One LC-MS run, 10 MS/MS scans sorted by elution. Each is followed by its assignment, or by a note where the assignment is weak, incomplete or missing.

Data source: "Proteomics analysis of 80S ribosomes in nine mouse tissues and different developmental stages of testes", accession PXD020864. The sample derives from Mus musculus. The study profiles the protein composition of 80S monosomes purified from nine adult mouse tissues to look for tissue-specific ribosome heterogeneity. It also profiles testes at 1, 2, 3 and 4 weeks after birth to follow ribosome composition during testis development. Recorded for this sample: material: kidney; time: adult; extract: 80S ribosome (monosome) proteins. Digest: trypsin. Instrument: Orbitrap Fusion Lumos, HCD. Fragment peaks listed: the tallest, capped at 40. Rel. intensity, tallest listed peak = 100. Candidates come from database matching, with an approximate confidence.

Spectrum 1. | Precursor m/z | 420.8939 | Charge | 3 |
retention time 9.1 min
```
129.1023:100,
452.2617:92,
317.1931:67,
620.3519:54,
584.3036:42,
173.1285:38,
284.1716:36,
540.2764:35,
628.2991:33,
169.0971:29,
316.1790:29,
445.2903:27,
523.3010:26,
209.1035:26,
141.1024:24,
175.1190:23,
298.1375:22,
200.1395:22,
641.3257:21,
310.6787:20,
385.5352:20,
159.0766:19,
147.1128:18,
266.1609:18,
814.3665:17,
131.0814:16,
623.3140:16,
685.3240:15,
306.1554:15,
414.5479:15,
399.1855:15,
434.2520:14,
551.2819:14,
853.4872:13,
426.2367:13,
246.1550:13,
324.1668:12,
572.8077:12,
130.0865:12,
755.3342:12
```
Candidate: (carb)-AKPAETPAPAHK
Conf.: speculative
Ions assigned: y1-18 (129.1023) | y1-17 (130.0865) | y1 (147.1128) | y2-18 (266.1609) | y2 (284.1716) | internal-PAE (298.1375) | internal-PAH (306.1554) | y6^2 (310.6787) | internal-PAET (399.1855) | internal-KPAE (426.2367) | y4-18 (434.2520) | y4 (452.2617) | y5 (523.3010) | b5 (540.2764) | y6 (620.3519) | b6-18 (623.3140) | b6 (641.3257)

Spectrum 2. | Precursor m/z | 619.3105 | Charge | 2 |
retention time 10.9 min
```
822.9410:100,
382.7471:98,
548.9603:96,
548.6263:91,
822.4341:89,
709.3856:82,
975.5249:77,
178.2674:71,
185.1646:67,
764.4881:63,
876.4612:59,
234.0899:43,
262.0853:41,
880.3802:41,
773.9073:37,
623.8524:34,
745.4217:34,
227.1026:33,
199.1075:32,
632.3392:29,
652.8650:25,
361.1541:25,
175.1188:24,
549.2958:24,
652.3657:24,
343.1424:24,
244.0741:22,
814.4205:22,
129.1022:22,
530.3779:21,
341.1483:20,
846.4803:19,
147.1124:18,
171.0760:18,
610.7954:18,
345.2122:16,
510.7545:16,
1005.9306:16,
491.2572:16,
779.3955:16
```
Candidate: C(cam)TVMLNNKEK with an M+1 precursor
Conf.: firm
Theoretical neutral mass: 1235.6002 Da
Protein's organism: Mus musculus
Ions assigned: y1-18 (129.1022) | y1 (147.1124) | a2 (234.0899) | b2-18 (244.0741) | b2 (262.0853) | b3-18 (343.1424) | b3 (361.1541) | y5 (632.3392) | y6 (745.4217) | y7 (876.4612) | y8 (975.5249)

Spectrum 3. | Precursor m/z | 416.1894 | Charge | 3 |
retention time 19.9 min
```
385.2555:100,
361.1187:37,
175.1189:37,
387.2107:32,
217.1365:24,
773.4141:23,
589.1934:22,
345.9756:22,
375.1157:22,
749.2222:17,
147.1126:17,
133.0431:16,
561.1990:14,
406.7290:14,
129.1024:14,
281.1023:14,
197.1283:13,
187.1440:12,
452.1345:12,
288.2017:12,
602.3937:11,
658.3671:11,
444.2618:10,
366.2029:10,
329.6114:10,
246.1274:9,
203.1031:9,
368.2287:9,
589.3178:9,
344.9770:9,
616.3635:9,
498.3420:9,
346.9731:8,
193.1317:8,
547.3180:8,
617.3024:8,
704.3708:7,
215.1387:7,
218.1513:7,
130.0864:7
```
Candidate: C(pyrocam)GNHHC(cam)IPLR
Conf.: fair
Ions assigned: imm. C(cam) (133.0431) | y1 (175.1189) | y3^2 (193.1317) | y2 (288.2017) | y3-17 (368.2287) | b6^2 (375.1157) | y3 (385.2555) | b4 (452.1345) | y4 (498.3420) | a5 (561.1990) | b5 (589.1934) | y5 (658.3671) | b6 (749.2222)

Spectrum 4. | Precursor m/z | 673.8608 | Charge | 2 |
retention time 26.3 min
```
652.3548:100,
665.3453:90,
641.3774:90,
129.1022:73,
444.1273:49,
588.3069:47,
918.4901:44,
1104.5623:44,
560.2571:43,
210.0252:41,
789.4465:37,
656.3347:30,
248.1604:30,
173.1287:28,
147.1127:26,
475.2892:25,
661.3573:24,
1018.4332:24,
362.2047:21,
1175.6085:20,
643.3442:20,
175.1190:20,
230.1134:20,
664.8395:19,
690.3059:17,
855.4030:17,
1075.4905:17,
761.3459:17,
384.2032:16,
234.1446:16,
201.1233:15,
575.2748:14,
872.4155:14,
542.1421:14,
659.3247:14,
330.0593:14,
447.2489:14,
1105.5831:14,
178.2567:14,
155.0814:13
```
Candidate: (carb)-KAWEKADINTK
Conf.: tentative
Close rivals: K(carb)AWEKADINTK - speculative
The site of the modification is ambiguous.
Ions assigned for the leading candidate: y1-18 (129.1022) | y1 (147.1127) | y2 (248.1604) | y3 (362.2047) | y4 (475.2892) | y10^2 (588.3069) | y6-18 (643.3442) | y6 (661.3573) | precursor-17^2 (665.3453) | y7 (789.4465) | b7-17 (855.4030) | y8 (918.4901) | y9 (1104.5623) | y10 (1175.6085)

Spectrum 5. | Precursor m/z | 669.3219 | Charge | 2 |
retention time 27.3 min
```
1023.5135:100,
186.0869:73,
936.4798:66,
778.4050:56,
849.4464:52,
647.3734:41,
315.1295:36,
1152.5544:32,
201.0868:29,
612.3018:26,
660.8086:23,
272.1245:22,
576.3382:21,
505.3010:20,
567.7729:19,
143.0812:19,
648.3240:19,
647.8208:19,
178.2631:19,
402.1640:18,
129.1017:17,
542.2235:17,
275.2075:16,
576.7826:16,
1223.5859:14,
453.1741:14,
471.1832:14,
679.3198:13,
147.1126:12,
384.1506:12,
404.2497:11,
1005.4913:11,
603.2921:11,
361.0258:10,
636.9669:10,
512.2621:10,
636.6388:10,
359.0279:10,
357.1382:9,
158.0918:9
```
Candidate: (carb)-AAESSAMAATEKK
Conf.: good
Theoretical neutral mass: 1336.6293 Da
Mass error: -0.0 ppm
Protein's organism: Mus musculus
Ions assigned: y1-18 (129.1017) | internal-AA (143.0812) | y1 (147.1126) | a2 (158.0918) | b2 (186.0869) | internal-AE (201.0868) | y2 (275.2075) | b3 (315.1295) | b4-18 (384.1506) | b4 (402.1640) | y3 (404.2497) | b5-18 (471.1832) | y4 (505.3010) | y10^2 (512.2621) | b6-18 (542.2235) | y11-18^2 (567.7729) | y5 (576.3382) | y11^2 (576.7826) | y12-18^2 (603.2921) | y12^2 (612.3018) | y6 (647.3734) | precursor-17^2 (660.8086) | y7 (778.4050) | y8 (849.4464) | y9 (936.4798) | y10-18 (1005.4913) | y10 (1023.5135) | y11 (1152.5544) | y12 (1223.5859)

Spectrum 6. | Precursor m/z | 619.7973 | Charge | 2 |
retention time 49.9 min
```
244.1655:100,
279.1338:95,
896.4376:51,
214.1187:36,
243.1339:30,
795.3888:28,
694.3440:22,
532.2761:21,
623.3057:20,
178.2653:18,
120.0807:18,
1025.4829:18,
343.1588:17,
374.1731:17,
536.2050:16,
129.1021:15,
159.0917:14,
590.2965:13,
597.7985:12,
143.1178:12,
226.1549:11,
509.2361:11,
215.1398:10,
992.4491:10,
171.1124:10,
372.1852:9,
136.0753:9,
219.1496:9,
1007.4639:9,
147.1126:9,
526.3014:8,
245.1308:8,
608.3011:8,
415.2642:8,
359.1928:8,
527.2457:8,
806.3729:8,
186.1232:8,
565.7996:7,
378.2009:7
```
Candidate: (carb)-GLETTATYDPK
Conf.: good
Theoretical neutral mass: 1237.5826 Da
Mass error: -2.1 ppm
Ions assigned: y1-18 (129.1021) | imm. Y (136.0753) | y1 (147.1126) | a2 (186.1232) | b2 (214.1187) | internal-LE-28 (215.1398) | y2-18 (226.1549) | internal-LE (243.1339) | y2 (244.1655) | b3 (343.1588) | y3 (359.1928) | b5-18 (527.2457) | y5 (623.3057) | y6 (694.3440) | y7 (795.3888) | y8 (896.4376) | y9-18 (1007.4639) | y9 (1025.4829)

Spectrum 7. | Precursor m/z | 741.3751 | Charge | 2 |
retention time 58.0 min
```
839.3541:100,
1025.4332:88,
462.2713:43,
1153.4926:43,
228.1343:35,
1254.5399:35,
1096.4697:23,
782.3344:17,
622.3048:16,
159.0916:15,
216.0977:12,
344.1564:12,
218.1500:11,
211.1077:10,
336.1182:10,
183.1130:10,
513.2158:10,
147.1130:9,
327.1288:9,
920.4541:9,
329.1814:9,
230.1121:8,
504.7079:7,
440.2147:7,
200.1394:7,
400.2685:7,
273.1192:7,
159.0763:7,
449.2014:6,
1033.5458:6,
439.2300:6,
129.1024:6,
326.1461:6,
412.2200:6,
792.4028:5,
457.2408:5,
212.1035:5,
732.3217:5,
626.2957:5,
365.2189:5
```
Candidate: (carb)-EYLLQYNDPKR
Conf.: speculative
Ions assigned: b2 (336.1182) | y3 (400.2685) | b3 (449.2014) | y6 (792.4028) | y7 (920.4541) | y8 (1033.5458)

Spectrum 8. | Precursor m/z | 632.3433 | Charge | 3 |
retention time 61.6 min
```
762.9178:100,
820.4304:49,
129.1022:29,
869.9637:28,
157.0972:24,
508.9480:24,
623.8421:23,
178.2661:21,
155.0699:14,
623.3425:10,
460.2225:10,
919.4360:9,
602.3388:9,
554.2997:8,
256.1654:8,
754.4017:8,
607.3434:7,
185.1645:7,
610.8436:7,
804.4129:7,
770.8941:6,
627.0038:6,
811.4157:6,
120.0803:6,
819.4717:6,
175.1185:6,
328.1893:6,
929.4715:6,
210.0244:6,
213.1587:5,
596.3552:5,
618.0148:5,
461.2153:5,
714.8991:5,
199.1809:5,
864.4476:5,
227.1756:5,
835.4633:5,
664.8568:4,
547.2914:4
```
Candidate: (carb)-LVDPVDRKPTEIQWR
Conf.: fair
Ions assigned: a1 (129.1022) | b1 (157.0972) | y1 (175.1185) | b2 (256.1654) | y12^3 (508.9480) | y13^3 (547.2914) | internal-PVDRK (596.3552) | y4 (602.3388) | y9^2 (607.3434) | y10^2 (664.8568) | y12-17^2 (754.4017) | y12^2 (762.9178) | y13^2 (820.4304) | y14^2 (869.9637)

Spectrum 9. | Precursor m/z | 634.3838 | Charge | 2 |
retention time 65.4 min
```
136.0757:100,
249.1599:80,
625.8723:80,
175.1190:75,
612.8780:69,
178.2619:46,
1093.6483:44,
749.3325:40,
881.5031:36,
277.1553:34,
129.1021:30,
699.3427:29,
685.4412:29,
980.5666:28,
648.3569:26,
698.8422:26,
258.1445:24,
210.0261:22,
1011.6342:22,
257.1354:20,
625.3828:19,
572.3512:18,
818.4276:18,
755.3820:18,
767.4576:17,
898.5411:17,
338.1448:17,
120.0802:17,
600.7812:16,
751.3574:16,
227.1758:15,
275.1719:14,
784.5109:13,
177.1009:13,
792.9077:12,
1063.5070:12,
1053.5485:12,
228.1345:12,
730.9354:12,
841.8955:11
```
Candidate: (carb)-GRLNVLANVIR
Conf.: tentative
Ions assigned: y1 (175.1190) | b2 (257.1354) | y5 (572.3512) | precursor-18^2 (625.3828) | precursor-17^2 (625.8723) | y6 (685.4412) | b7 (767.4576) | y7 (784.5109) | b8 (881.5031) | y8 (898.5411) | b9 (980.5666) | y9 (1011.6342) | b10 (1093.6483)

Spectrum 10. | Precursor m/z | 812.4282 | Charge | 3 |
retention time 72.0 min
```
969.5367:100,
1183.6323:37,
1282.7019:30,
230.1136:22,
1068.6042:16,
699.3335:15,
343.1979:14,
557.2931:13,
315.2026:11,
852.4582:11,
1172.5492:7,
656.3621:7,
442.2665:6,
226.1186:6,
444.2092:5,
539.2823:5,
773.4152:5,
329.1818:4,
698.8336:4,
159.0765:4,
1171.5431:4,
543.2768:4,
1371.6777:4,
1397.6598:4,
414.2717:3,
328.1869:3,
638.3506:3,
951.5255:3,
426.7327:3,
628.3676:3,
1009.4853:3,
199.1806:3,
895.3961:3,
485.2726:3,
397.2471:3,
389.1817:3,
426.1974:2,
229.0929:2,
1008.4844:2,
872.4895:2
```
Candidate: (carb)-AGGLATTGDKDILDIVPTEIHQK
Conf.: speculative
Ions assigned: b3 (229.0929) | y7^2 (426.7327) | y11-17^2 (638.3506) | y7 (852.4582) | y8 (951.5255) | b14 (1371.6777)